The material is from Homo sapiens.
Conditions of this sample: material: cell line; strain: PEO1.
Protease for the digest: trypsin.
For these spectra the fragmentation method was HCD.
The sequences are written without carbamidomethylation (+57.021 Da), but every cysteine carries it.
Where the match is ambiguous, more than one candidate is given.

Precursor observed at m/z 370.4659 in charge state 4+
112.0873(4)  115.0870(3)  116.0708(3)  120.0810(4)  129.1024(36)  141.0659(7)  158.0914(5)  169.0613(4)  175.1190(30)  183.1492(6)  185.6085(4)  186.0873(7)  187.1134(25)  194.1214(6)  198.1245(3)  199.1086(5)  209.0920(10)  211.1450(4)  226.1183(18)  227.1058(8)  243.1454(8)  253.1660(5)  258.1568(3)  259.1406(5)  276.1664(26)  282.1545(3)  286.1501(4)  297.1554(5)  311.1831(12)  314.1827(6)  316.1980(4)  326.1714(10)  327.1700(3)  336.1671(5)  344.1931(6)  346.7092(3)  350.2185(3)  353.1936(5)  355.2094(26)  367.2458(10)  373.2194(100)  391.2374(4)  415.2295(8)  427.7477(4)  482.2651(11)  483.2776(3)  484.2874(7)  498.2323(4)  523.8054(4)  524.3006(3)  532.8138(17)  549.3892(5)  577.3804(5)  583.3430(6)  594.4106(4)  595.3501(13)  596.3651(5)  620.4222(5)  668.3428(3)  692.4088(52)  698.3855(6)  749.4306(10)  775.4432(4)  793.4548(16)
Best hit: ANKTPLRPLDPTR
Conf.: 99%
Mods: none
Theoretical neutral mass: 1477.8365 Da
Mass error: -1.4 ppm
Intensity explained: 64%
Cleavages seen: 9 of 12
Precursor neutral mass: 1477.834 Da
Ion assignments:
  175.12 y1
  276.17 y2
  373.22 y3
  187.11 y3++
  698.39 y6
  427.75 y7++
  484.29 y8++
  532.81 y9++
  583.34 y10++
  186.09 b2
  314.18 b3
  415.23 b4
  391.24 b7++
  258.16 y2-H2O
  259.14 y2-NH3
  355.21 y3-H2O
  523.81 y9-H2O++
  524.30 y9-NH3++
  169.06 b2-NH3
  297.16 b3-NH3
  158.09 a2
  183.15 internal PL-CO
  199.11 internal TP
  211.15 internal PL
  243.15 internal NK
  326.17 internal PLD
  344.19 internal NKT
  367.25 internal PLR
  577.38 internal PLRPL
  692.41 internal PLRPLD
  112.09 R-NH3 immonium